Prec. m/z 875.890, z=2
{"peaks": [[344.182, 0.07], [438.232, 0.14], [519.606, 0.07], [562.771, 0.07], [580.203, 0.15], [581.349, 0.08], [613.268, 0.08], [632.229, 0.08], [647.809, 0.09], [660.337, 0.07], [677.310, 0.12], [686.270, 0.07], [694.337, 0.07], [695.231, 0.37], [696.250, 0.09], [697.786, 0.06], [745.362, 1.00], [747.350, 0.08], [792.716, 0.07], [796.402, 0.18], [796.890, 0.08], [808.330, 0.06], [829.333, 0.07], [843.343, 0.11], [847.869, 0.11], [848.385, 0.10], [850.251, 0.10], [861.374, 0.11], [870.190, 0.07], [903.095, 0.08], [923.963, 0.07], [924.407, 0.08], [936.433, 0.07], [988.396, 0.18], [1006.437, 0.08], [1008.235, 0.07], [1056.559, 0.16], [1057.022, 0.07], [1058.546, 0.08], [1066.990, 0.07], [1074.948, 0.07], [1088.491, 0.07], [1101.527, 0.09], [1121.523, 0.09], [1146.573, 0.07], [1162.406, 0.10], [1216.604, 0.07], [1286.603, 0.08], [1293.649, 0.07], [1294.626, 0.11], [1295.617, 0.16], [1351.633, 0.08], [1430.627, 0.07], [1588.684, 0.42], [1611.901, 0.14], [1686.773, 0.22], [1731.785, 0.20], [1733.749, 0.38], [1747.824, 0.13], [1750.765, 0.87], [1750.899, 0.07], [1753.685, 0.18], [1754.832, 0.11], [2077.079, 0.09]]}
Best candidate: GPM(+15.99)YDDPTLPEGWTR
Estimated probability: 90%
PTMs: oxidation on M3; Elemental formula: C77H111N19O26S; Intensity explained: 34%; Cleavages seen: 4 of 14; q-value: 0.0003; Precursor neutral mass: 1749.765 Da; Order not fixed by the main ion series: G1-Y4, P7-L9, P10-R15
Fragment matches: 745.362 y6+ | 1750.765 parent+ | 695.231 b6+ | 988.396 b9-H2O+ | 1056.559 y9+ | 580.203 b5+ | 1006.437 b9+ | 1286.603 y11+ | 829.333 b8-CH4SO+

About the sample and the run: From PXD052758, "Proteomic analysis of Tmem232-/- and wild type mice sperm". Sample source (organism): Mus musculus. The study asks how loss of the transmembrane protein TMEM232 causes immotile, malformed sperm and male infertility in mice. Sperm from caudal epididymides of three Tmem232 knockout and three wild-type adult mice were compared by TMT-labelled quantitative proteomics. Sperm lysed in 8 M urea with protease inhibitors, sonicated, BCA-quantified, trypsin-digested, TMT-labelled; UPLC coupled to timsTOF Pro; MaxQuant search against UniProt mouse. Proteins were proteolysed with trypsin. MS used: timsTOF Pro. Peaks come from MaxQuant's processed lists, in which most multiply charged fragments are given as 1+.